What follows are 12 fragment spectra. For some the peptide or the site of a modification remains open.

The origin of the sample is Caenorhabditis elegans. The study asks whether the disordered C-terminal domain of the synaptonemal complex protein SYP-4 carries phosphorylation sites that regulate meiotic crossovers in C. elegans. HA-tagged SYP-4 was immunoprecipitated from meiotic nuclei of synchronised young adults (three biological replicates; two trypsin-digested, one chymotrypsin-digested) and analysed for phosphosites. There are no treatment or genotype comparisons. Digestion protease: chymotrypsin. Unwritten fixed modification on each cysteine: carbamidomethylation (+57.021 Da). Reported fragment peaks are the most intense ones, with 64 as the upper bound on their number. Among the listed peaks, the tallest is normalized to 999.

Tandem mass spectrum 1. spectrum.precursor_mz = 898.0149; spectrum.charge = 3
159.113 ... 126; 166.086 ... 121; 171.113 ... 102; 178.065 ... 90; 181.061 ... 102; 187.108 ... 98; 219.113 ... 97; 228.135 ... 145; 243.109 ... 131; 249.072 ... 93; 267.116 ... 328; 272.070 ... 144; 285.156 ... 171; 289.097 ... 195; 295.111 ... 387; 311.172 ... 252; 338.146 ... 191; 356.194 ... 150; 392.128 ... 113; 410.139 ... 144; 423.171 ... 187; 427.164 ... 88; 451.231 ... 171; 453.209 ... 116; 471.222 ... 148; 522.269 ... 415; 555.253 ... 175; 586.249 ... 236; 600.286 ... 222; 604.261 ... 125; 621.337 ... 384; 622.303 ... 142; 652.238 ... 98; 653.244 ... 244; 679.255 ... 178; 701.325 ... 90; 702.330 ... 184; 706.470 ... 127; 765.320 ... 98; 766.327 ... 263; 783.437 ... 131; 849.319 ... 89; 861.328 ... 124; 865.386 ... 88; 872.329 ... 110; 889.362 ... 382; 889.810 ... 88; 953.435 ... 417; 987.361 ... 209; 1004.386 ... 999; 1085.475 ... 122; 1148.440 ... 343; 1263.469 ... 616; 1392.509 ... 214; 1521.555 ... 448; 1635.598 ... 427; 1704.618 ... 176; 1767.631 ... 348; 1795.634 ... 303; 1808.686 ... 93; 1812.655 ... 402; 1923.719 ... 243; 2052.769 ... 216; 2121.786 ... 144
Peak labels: y1 = 166.086; y9^2 = 586.249; b5 = 600.286; b7 = 889.362; b8 = 1004.386; b10 = 1148.440; b11 = 1263.469; b12 = 1392.509; b13 = 1521.555; b14 = 1635.598; b15 = 1795.634; b16 = 1923.719; b17 = 2052.769; b7-NH3 = 872.329; b8-NH3 = 987.361; b15-NH3^2 = 889.810; a15 = 1767.631
Proposed peptide: DGRRDCEDGSDEENCKECQSVF
Conf.: 99%

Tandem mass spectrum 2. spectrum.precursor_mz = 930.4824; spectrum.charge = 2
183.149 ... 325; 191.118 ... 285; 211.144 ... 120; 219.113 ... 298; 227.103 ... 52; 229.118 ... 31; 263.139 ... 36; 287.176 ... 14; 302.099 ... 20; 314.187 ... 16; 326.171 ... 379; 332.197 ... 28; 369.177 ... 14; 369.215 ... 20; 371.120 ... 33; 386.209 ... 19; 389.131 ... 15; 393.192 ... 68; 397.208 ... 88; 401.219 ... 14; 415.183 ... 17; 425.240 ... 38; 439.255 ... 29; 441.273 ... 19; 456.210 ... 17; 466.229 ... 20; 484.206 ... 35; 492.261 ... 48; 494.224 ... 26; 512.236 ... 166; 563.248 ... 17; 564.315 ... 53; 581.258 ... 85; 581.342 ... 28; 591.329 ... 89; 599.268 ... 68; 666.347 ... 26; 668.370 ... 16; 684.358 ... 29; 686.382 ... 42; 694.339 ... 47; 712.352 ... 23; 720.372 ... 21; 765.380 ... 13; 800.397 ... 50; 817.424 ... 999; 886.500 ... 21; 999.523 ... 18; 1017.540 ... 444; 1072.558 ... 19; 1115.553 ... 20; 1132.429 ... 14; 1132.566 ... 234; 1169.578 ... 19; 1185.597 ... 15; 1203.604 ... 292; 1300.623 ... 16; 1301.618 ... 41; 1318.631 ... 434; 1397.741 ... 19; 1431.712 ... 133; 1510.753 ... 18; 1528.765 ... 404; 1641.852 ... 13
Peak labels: y3 = 393.192; y4 = 492.261; y5 = 591.329; y6 = 720.372; y7 = 817.424; y9 = 1017.540; y10 = 1132.566; y11 = 1203.604; y12 = 1318.631; y13 = 1431.712; y14 = 1528.765; y15 = 1641.852; b2 = 219.113; b3 = 332.197; y7-NH3 = 800.397; y9-H2O = 999.523; y11-H2O = 1185.597; y12-H2O = 1300.623; y14-H2O = 1510.753; b3-H2O = 314.187; a2 = 191.118; int LP-CO = 183.149; int LP = 211.144; int PE = 227.103; int ID = 229.118; int DAD = 302.099; int PID = 326.171; int DADS = 389.131; int PIDA = 397.208; int IDAD = 415.183; int PEVV = 425.240; int LPID = 439.255; int PIDAD = 512.236; int PEVVR = 581.342; int PIDADS = 599.268; int PEVVRS = 668.370
Proposed peptide: AFLPIDADSIPEVVRSM
Conf.: 99%

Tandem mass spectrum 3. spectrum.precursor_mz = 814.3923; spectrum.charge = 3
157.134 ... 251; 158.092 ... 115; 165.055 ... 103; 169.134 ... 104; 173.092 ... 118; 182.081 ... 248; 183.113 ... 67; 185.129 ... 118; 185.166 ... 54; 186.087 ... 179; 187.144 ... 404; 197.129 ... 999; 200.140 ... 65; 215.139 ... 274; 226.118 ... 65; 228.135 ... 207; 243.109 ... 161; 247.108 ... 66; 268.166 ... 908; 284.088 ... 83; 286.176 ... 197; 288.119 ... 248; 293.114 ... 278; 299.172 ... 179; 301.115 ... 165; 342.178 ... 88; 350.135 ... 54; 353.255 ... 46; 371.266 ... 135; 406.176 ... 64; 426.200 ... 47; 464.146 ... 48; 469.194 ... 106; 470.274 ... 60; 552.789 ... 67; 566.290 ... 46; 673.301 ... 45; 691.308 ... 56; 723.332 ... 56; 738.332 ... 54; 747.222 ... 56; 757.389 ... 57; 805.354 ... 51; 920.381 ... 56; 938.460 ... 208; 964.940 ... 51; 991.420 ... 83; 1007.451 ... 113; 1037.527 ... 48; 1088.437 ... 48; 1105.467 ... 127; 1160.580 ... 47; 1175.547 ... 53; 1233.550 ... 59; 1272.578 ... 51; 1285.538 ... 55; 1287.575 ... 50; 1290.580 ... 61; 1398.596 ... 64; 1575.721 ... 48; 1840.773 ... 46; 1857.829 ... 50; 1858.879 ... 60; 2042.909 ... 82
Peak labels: y1 = 182.081; y4 = 469.194; y8 = 938.460; y9 = 1037.527; y16 = 1857.829; y17^2 = 964.940; y18 = 2042.909; b2 = 215.139; b3 = 286.176; y2-H2O = 293.114; y3-H2O = 350.135; b2-H2O = 197.129; b3-H2O = 268.166; a2 = 187.144; int AI-CO = 157.134; int NA-CO = 158.092; int TA = 173.092; int AI = 185.129; int NA = 186.087; int IN-CO = 200.140; int IN = 228.135; int NQ = 243.109; int TGE = 288.119; int AIN = 299.172; int NAD = 301.115; int NQV = 342.178; int M(+31.99)NK = 406.176; int NGEM(+31.99) = 464.146; int VKNQ = 470.274
Proposed peptide: LTAINADNGEM(+31.99)NKVKNQVTGEY
Conf.: 35%
Could also be: anything else (65%)

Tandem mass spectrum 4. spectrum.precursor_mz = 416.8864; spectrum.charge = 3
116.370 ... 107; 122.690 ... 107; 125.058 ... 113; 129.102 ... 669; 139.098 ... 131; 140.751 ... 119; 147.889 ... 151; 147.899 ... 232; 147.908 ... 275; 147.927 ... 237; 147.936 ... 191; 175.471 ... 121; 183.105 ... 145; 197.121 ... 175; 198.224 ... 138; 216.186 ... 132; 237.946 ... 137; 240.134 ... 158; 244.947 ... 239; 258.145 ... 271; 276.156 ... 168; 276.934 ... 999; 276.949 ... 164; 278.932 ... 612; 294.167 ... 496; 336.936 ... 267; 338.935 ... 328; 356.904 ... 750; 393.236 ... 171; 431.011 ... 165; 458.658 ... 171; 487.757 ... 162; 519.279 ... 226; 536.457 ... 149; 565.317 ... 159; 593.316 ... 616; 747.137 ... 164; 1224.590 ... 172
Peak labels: y2 = 276.156; y4 = 519.279; b2 = 294.167; b3 = 393.236; b3^2 = 197.121; b5 = 593.316; y1-H2O = 129.102; y2-H2O = 258.145; a5 = 565.317
Proposed peptide: RHVAEHKDEK
Conf.: 99%

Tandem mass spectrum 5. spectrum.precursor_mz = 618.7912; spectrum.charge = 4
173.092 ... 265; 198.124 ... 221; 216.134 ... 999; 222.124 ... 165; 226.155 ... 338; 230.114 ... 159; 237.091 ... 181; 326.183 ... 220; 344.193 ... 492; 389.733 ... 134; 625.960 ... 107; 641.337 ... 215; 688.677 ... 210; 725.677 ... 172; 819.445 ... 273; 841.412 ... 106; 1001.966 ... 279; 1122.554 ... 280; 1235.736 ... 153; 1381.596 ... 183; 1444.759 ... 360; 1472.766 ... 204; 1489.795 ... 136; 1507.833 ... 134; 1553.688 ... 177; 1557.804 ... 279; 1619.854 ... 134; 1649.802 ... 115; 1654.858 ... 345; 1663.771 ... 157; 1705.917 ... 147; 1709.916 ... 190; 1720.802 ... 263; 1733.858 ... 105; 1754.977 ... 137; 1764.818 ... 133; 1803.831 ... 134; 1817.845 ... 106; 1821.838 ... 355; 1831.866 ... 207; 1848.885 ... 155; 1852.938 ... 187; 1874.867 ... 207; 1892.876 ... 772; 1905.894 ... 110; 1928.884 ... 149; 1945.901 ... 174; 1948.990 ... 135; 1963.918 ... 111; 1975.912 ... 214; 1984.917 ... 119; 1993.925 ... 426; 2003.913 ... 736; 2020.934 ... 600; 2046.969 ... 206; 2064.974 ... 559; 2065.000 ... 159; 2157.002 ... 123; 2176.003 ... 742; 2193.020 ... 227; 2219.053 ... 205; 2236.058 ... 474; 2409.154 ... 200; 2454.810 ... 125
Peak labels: y2 = 237.091; b2 = 216.134; b3 = 344.193; b19 = 1948.990; b20^3 = 688.677; b22 = 2236.058; y2-CH4SO = 173.092; y3-CH4SO = 230.114; y15-CH4SO = 1553.688; y19-CH4SO = 1892.876; y20-CH4SO = 1993.925; y21-CH4SO = 2064.974; y22-CH4SO = 2193.020; b2-H2O = 198.124; b3-H2O = 326.183; b20-NH3 = 2046.969; b22-NH3 = 2219.053
Proposed peptide: SKQATGGPKPRGPKAQDEDDDGM(+15.99)A
Conf.: 60%
Could also be: anything else (40%)

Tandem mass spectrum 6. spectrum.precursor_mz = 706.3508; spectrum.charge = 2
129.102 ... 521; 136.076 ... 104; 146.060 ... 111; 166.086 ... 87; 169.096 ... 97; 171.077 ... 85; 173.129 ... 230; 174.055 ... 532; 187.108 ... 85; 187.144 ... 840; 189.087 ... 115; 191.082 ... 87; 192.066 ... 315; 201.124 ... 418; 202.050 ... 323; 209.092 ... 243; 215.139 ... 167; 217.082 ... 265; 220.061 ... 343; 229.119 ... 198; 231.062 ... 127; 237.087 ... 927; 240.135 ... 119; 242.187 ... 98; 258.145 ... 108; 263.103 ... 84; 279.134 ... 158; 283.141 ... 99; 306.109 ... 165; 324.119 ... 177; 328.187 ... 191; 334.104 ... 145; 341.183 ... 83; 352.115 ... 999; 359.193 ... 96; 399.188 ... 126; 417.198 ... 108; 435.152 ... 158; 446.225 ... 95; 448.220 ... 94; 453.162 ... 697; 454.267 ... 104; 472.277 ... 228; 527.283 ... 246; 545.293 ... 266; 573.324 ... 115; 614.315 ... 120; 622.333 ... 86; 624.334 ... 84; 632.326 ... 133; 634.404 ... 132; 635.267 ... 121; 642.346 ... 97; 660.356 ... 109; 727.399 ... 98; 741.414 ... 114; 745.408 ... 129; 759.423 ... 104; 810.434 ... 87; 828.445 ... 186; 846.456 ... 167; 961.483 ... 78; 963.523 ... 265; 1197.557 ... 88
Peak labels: y1 = 237.087; y2 = 352.115; y3 = 453.162; y10 = 1197.557; b2 = 215.139; b4 = 472.277; b5 = 573.324; b6 = 660.356; b7 = 759.423; b8 = 846.456; y2-H2O = 334.104; y3-H2O = 435.152; y5-H2O = 635.267; b4-H2O = 454.267; b6-H2O = 642.346; b7-H2O = 741.414; b8-H2O = 828.445; a2 = 187.144; int SV-H2O = 169.096; int TS-H2O = 171.077; int SL-CO = 173.129; int SV = 187.108; int TS = 189.087; int SL = 201.124; int TD = 217.082; int KE-H2O = 240.135; int IK = 242.187; int KE = 258.145; int KET-H2O = 341.183; int KET = 359.193; int ETSV = 417.198; int KETS = 446.225
Proposed peptide: TIKETSVSLTDW(+31.99)
Conf.: 90%

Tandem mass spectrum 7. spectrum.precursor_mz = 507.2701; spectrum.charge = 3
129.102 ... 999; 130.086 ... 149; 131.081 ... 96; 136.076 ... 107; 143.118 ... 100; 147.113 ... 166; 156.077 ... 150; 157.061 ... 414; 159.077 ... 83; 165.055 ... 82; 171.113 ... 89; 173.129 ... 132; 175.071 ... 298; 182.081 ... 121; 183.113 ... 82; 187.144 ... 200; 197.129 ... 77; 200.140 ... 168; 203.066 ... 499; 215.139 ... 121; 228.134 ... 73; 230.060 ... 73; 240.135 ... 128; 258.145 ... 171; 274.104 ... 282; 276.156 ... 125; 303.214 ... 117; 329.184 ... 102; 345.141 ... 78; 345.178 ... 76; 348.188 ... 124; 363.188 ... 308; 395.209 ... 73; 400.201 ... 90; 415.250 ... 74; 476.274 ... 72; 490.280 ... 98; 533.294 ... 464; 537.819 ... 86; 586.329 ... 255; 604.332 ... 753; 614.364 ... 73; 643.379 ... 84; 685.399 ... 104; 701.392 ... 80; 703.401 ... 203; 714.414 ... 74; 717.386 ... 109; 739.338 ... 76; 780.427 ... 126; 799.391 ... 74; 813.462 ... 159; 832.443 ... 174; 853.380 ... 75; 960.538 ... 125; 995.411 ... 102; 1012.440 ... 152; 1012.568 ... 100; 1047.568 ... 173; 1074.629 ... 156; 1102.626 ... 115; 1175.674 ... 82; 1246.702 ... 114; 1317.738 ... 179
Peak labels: y1 = 147.113; y2 = 276.156; y3 = 363.188; y4 = 476.274; y5 = 533.294; y6 = 604.332; y7 = 703.401; y8 = 832.443; y9 = 960.538; y10 = 1047.568; y11 = 1175.674; y12 = 1246.702; y13 = 1317.738; b2 = 203.066; b3 = 274.104; b4 = 345.141; y1-H2O = 129.102; y1-NH3 = 130.086; y2-H2O = 258.145; y3-H2O = 345.178; b8-H2O = 799.391; b8-H2O^2 = 400.201; a2 = 175.071; int VA-CO = 143.118; int VA = 171.113; int AK = 200.140; int VAG = 228.134; int AGIS = 329.184
Proposed peptide: SDAAKSKEVAGISEK
Conf.: 99%

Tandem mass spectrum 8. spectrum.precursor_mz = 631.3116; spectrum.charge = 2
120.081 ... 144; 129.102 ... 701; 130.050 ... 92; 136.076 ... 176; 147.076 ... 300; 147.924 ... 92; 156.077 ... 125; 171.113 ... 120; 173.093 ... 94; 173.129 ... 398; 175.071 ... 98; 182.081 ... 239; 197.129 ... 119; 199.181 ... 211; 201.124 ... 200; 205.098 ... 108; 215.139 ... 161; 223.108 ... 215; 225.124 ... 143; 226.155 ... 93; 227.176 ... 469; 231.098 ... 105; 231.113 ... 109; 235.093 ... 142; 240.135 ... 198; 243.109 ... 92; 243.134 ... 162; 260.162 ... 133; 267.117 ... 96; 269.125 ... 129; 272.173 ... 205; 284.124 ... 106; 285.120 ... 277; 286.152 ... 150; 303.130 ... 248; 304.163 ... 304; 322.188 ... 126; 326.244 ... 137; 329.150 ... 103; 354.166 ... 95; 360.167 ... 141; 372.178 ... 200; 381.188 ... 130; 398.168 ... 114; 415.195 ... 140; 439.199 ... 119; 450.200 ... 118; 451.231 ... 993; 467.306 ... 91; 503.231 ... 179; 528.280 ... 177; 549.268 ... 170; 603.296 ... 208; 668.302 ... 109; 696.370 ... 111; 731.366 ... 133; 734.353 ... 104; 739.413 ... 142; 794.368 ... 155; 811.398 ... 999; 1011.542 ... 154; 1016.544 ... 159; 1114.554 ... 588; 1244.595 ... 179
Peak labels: y2 = 322.188; y3 = 451.231; y6 = 734.353; b2 = 286.152; b3 = 415.195; b4 = 528.280; b6 = 696.370; b7 = 811.398; b2-NH3 = 269.125; b3-NH3 = 398.168; b5-H2O^2 = 304.163; b7-NH3 = 794.368; int PAD = 284.124; int EEI-H2O = 354.166; int EEI = 372.178; immonium F = 120.081
Proposed peptide: REEIPADERF
Conf.: 99%

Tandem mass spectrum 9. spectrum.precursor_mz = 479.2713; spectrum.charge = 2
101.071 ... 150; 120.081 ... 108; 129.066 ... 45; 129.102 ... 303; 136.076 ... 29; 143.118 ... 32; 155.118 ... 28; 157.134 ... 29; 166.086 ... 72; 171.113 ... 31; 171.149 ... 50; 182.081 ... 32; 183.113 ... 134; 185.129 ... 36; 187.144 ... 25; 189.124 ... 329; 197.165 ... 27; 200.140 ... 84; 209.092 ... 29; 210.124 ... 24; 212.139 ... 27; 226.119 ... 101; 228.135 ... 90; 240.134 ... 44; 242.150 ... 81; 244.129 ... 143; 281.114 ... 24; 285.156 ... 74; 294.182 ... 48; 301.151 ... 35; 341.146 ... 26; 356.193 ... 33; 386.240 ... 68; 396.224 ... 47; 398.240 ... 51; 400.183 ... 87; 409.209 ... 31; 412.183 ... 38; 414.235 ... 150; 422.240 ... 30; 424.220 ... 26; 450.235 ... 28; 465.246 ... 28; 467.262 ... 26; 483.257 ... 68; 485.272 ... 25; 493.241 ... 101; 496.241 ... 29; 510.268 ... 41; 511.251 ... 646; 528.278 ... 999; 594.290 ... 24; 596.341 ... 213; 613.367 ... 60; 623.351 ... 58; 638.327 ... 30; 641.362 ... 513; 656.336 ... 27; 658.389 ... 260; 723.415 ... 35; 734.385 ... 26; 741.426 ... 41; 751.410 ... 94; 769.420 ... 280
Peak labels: y2 = 189.124; b2 = 244.129; b3 = 301.151; b4 = 414.235; b5 = 528.278; b6 = 641.362; b7 = 769.420; y2-H2O = 171.113; b2-H2O = 226.119; b4-H2O = 396.224; b5-H2O = 510.268; b5-NH3 = 511.251; b6-H2O = 623.351; b7-H2O = 751.410; a4 = 386.240; a6 = 613.367; a7 = 741.426; int LN-CO = 200.140; int LN = 228.135; int IQ = 242.150; int GLN = 285.156; int NIQ = 356.193; int GLNI = 398.240; int DGLN = 400.183; immonium Q = 101.071
Proposed peptide: KDGLNIQVA
Conf.: 99%

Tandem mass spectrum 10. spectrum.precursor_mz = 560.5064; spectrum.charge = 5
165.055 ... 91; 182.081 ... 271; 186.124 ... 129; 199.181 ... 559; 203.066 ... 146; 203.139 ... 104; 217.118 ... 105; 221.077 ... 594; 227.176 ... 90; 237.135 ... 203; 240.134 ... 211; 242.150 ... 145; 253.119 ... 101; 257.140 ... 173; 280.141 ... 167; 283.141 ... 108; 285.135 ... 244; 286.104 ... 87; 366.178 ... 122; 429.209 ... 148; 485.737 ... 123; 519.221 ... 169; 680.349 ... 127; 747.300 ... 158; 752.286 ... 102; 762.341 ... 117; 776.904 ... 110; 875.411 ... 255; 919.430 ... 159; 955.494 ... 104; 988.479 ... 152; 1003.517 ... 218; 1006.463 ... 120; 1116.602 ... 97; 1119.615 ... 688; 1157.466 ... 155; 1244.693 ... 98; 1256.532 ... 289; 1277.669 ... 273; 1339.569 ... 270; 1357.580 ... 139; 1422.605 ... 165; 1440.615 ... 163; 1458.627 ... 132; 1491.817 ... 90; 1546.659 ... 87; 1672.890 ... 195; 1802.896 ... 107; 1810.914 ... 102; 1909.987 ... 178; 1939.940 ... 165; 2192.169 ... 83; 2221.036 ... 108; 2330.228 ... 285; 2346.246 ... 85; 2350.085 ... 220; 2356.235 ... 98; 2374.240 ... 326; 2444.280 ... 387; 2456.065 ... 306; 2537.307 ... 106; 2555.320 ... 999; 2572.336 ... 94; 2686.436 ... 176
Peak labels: y1 = 182.081; y2 = 253.119; y4 = 519.221; y6 = 762.341; y8 = 1003.517; y9 = 1116.602; y10 = 1244.693; y14 = 1672.890; y20 = 2330.228; y21 = 2444.280; y22 = 2572.336; b2 = 227.176; y7-H2O^2 = 429.209; y22-NH3 = 2555.320; y22-H2O^2 = 1277.669; a2 = 199.181
Proposed peptide: IIQNSGEKQKGEIEKIKIDKHEAY
Conf.: 99%

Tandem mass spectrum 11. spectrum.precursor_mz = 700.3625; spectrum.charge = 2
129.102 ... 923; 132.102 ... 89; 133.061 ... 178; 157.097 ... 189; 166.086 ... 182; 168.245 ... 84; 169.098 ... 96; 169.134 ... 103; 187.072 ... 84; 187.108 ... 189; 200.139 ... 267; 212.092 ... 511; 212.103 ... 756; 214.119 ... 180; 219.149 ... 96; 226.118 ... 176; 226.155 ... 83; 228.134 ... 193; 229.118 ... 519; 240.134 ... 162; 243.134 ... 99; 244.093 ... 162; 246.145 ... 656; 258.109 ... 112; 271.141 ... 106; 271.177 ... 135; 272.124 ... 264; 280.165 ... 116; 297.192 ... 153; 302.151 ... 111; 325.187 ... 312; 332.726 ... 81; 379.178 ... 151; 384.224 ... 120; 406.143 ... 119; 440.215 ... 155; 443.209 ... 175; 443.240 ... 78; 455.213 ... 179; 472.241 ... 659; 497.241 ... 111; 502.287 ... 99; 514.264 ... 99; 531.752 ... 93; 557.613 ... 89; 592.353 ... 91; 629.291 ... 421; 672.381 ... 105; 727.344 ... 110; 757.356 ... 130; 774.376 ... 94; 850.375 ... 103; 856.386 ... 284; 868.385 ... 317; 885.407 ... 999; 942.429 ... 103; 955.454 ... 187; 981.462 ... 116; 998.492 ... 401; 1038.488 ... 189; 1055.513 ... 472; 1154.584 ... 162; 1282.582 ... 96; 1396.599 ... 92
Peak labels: y1 = 132.102; y2 = 246.145; b2 = 200.139; b3 = 271.177; b5 = 514.264; b6 = 629.291; b7 = 757.356; b7^2 = 379.178; b8 = 885.407; b8^2 = 443.209; b9 = 998.492; b10 = 1055.513; b11 = 1154.584; y2-H2O = 228.134; y2-NH3 = 229.118; y4-H2O = 384.224; b5-NH3 = 497.241; b8-NH3 = 868.385; b9-NH3 = 981.462; b10-NH3 = 1038.488; int GVN = 271.141
Proposed peptide: KAANEDQQIGVNI
Conf.: 99%

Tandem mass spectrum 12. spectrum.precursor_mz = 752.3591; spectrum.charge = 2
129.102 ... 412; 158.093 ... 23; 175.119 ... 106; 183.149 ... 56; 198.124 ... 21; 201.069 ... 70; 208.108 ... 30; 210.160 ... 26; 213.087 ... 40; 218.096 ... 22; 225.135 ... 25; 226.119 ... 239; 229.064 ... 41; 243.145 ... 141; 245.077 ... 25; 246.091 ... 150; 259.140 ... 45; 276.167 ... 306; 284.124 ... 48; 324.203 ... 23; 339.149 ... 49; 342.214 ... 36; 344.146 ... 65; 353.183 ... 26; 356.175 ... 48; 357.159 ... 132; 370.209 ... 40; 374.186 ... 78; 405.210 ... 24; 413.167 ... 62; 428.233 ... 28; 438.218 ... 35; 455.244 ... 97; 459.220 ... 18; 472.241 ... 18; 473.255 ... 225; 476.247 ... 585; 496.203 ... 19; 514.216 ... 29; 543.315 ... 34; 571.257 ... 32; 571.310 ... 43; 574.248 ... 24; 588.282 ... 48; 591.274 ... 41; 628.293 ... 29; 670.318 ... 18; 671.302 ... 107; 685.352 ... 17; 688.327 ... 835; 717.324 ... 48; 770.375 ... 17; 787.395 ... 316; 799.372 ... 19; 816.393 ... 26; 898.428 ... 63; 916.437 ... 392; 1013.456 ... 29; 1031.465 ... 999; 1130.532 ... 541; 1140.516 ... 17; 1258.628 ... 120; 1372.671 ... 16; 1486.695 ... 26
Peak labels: y1 = 175.119; y2 = 276.167; y3 = 405.210; y4 = 476.247; y5 = 591.274; y6 = 688.327; y7 = 787.395; y8 = 916.437; y9 = 1031.465; y10 = 1130.532; y11 = 1258.628; y12 = 1372.671; b2 = 246.091; b3 = 374.186; b4 = 473.255; b5 = 588.282; b6 = 717.324; b7 = 816.393; y1-NH3 = 158.093; y2-NH3 = 259.140; y4-NH3 = 459.220; y5-NH3 = 574.248; y6-H2O = 670.318; y6-NH3 = 671.302; y7-NH3 = 770.375; y8-H2O = 898.428; y9-H2O = 1013.456; b2-NH3 = 229.064; b3-H2O = 356.175; b3-NH3 = 357.159; b4-H2O = 455.244; b5-NH3 = 571.257; b7-NH3 = 799.372; a2 = 218.096; int PD = 213.087; int NK = 243.145; int DE = 245.077; int PDA = 284.124; int NKV = 342.214; int VDE = 344.146; int PDAE = 413.167; int KVDE = 472.241; int PDAET = 514.216
Proposed peptide: MNKVDEVPDAETR
Conf.: 99%